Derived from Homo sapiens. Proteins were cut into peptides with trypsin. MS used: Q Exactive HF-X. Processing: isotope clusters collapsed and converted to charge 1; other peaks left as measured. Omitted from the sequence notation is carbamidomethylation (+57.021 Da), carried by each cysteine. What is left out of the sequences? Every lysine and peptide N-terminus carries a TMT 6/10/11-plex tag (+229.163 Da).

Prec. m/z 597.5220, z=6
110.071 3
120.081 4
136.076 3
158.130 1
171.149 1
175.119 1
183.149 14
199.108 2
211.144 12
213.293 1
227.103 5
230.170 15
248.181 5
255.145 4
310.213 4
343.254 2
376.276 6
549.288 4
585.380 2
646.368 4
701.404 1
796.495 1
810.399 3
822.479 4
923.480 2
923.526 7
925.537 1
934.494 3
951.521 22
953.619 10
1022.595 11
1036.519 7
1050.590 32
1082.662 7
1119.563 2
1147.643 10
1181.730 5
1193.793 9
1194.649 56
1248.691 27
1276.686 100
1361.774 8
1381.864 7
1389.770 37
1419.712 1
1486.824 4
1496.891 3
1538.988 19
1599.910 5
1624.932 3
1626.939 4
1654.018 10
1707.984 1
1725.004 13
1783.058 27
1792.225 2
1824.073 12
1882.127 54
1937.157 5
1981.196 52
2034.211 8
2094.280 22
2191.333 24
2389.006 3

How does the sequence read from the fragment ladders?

The precursor at m/z 597.5220 with charge 6+ has a neutral mass of 3579.088 Da.

The y ions, taken from the C-terminus, build up from water plus a proton (19.018):
y1 376.276: +357.258 = K(+229.16)
y? 953.619: +577.343 = residues left unassigned
y? 1082.662: +129.043 = E
y? 1181.730: +99.068 = V
y? 1538.988: +357.258 = K(+229.16)
y? 1654.018: +115.030 = D
y? 1783.058: +129.040 = E
y? 1882.127: +99.069 = V
y? 1981.196: +99.069 = V
y? 2094.280: +113.084 = L/I
y? 2191.333: +97.053 = P
The whole peptide (MH+) lies 1388.76 above the last y ion, matching residues left unassigned

From the N-terminus, the b series, with one proton (1.007) as its origin:
b? 822.479: +821.472 = residues left unassigned
b? 951.521: +129.042 = E
b? 1050.590: +99.069 = V
b? 1147.643: +97.053 = P
b? 1276.686: +129.043 = E
b? 1389.770: +113.084 = L/I
b? 1486.824: +97.054 = P
b? 1599.910: +113.086 = L/I

That gives [821.472]EVPELPLVVEDKVE[577.343]K; these steps do not settle the rest. Leu and Ile weigh the same, so both are written L.

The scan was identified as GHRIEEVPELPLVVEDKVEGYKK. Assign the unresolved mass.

The gap of 821.472 is [TMT6plex]-GHRIE, calculated 821.471.
The gap of 577.343 is GYK[TMT6plex], calculated 577.343.
Peptide mass: 3579.085 Da (calculated).

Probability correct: 0.99
What each peak is: {"b9+": 1276.686, "y10+": 1882.127, "y11+": 1981.196, "b10+": 1389.770, "b7+": 1050.590, "y9+": 1783.058, "a9+": 1248.691, "y13+": 2191.333, "b6+": 951.521, "y12+": 2094.280, "y7+": 1538.988, "whole tag": 230.170, "internal-LP-CO": 183.149, "internal-LP": 211.144, "a7+": 1022.595, "y8+": 1654.018, "b8+": 1147.643, "y4+": 953.619, "a10+": 1361.774, "y5+": 1082.662, "a6+": 923.526, "y1+": 376.276, "internal-PE": 227.103, "b12+": 1599.910, "y6+": 1181.730, "internal-PLV": 310.213, "b11+": 1486.824, "b5+": 822.479, "b6-NH3+": 934.494, "immonium H": 110.071, "immonium Y": 136.076, "internal-PE-CO": 199.108, "internal-VEDK": 701.404}